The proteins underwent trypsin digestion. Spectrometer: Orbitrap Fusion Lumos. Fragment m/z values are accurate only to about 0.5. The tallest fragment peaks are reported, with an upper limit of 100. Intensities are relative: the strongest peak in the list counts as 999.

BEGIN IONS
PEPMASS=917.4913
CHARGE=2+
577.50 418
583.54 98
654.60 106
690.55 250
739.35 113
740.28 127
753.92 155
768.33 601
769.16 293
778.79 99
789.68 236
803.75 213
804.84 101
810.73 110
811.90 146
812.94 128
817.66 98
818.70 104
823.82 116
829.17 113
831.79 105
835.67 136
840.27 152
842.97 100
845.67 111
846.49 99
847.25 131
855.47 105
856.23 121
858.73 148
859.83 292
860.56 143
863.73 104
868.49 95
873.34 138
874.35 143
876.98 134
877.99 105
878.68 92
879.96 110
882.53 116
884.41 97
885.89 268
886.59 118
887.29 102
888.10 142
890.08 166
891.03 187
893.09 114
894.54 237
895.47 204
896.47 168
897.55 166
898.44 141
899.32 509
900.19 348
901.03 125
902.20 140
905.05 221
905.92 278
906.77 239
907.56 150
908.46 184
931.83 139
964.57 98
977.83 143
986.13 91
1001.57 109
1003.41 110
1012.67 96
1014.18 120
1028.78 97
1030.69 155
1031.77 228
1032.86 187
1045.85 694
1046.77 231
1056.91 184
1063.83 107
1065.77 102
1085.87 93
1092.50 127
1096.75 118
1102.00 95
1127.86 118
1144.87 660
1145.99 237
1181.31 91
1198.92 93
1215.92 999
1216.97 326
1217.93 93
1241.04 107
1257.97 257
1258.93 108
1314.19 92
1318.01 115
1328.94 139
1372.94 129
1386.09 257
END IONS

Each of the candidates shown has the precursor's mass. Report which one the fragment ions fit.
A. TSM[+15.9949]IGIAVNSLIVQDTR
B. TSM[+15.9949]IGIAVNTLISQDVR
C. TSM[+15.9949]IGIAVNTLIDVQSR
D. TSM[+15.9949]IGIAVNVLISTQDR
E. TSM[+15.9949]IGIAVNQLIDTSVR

Result: E, TSM[+15.9949]IGIAVNQLIDTSVR.

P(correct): 99%
Peak labels: y5 = 577.50, y7 = 803.75, y8 = 931.83, y9 = 1045.85, y10 = 1144.87, y11 = 1215.92, y12 = 1328.94, y13 = 1386.09, b8 = 789.68, b10 = 1031.77, b12 = 1257.97, b13 = 1372.94, y9-17 = 1028.78, y11-17 = 1198.92, b7 or y6 = 690.55, y10-17 or b11-17 = 1127.86, y7+i = 804.84, b10+i = 1032.86, y9+i = 1046.77, y10+i = 1145.99, y11+i = 1216.97, b12+i = 1258.93